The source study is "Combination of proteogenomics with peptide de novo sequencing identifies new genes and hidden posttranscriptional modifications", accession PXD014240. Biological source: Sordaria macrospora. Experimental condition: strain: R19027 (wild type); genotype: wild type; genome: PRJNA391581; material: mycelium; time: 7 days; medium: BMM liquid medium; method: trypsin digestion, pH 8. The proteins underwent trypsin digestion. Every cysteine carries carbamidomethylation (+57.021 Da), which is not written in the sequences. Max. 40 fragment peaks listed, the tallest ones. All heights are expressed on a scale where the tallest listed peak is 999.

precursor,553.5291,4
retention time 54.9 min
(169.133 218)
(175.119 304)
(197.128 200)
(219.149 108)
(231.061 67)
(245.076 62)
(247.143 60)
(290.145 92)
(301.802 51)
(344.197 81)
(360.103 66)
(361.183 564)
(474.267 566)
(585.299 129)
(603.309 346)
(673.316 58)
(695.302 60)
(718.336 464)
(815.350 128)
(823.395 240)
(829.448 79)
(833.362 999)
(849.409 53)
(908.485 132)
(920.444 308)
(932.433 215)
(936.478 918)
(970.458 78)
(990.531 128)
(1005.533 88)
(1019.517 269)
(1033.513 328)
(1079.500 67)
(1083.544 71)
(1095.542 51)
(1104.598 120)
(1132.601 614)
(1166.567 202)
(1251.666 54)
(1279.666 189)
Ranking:
* LKEEHDAIPVFVDDELADR: confident, 99%
Mods: none
Elemental formula: C97H151N25O34
Calculated mass: 2210.0855 Da
Error: +0.8 ppm
Share of listed intensity explained: 80%
Cleavages seen: 11 of 18
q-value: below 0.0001
Protein match: Trehalose-6-phosphate synthase (SMACR_06043, A0A8S8ZHB7)
Measured neutral mass: 2210.087 Da
Fragment ions: y1 at 175.119, y2 at 290.145, y3 at 361.183, y4 at 474.267, y5 at 603.309, y6 at 718.336, y7 at 833.362, y8 at 932.433, y9 at 1079.500, b7 at 823.395, b8 at 936.478, b10 at 1132.601, b11 at 1279.666, y5-H2O at 585.299, y7-H2O at 815.350, a8 at 908.485, a10 at 1104.598, a11 at 1251.666, internal PV-CO at 169.133, internal PV at 197.128, internal VF-CO at 219.149, internal DD at 231.061, internal DE at 245.076, internal VF at 247.143, internal PVF at 344.197, internal DDE at 360.103, internal PVFVDD at 673.316